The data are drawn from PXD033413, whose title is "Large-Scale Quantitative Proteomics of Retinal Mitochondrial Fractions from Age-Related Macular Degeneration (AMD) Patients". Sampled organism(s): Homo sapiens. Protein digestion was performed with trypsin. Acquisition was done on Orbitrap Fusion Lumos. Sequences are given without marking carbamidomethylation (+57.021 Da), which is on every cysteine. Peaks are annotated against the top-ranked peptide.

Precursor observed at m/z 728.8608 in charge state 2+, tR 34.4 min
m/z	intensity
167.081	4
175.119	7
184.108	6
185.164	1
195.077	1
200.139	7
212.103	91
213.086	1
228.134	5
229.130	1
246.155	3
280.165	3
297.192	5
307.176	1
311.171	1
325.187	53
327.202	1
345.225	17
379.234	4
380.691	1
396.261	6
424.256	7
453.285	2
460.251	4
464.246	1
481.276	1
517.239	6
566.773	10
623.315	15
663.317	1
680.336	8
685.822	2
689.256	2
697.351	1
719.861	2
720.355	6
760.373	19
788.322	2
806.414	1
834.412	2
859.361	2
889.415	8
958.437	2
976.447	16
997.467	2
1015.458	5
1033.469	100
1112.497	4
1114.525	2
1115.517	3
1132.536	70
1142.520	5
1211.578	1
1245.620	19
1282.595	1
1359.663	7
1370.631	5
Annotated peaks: y1 +R = 175.119; y2 +A = 246.155; y3 +V = 345.225; y4 +D = 460.251; y5 +Y = 623.315; y6 +H = 760.373; y6 2+ = 380.691; y7 +E = 889.415; y8 +S = 976.447; y9 +G = 1033.469; y9 2+ = 517.239; y10 +V = 1132.536; y10 2+ = 566.773; y11 +I = 1245.620; y12 +N = 1359.663; y12 2+ = 680.336; b2 +PN = 212.103; b3 +I = 325.187; b4 +V = 424.256; b5 +G = 481.276; b7 +SE = 697.351; b8 +H = 834.412; b9 +Y = 997.467; b10 +D = 1112.497; b11 +V = 1211.578; b12 +A = 1282.595; y2-NH3 = 229.130; y8-H2O = 958.437; y9-H2O = 1015.458; y10-H2O = 1114.525; y10-NH3 = 1115.517; b2-NH3 = 195.077; b3-H2O = 307.176; b5-NH3 = 464.246; a2 = 184.108; a3 = 297.192; a4 = 396.261; a5 = 453.285; a8 = 806.414; prec-H2O 2+ = 719.861; prec-NH3 2+ = 720.355; internal NI-CO = 200.139; internal NI = 228.134; internal NIV = 327.202
First choice: PNIVGSEHYDVAR
Conf.: almost certain
Alternatives: none in contention
PTMs: none
Elemental formula: C63H97N19O21
Theoretical neutral mass: 1455.7106 Da
Mass error: -2.5 ppm
Explained intensity: 94%
Backbone bonds with an ion: 12 of 12
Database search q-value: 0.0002
Species: Homo sapiens
Precursor neutral mass: 1455.707 Da
Order not fixed by the main ion series: none